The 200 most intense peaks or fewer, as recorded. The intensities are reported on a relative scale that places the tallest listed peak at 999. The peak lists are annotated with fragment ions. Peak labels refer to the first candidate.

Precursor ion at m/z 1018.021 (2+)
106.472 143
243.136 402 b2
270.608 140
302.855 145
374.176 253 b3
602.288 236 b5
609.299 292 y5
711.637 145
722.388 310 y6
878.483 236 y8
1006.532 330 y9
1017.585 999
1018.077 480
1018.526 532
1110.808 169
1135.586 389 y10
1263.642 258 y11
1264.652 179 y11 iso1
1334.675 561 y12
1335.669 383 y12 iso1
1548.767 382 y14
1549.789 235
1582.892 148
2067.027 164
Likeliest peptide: LEMIDVAQEQGVITAFDR, 99%
PTMs: none
Theoretical neutral mass: 2034.0092 Da
Intensity explained: 56%
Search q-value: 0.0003
Protein match: Carbon monoxide dehydrogenase (SAMN02745219_00981, A0A1M6DNC7)
Measured neutral mass: 2034.027 Da
Order not shown by the fragments: L1-E2, G11-V12, T14-R18

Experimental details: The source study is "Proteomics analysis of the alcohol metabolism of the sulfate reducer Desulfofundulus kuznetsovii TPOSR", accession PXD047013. Organism(s): Desulfofundulus sp. TPOSR. Sample details: strain: TPOSR (DSM 110707); genome: GCF_011393055.1; material: cells; treatment: lactate (20 mM) as electron donor; time: mid-exponential phase. The enzyme used for digestion was trypsin. Acquired on Orbitrap Exploris 480 with HCD.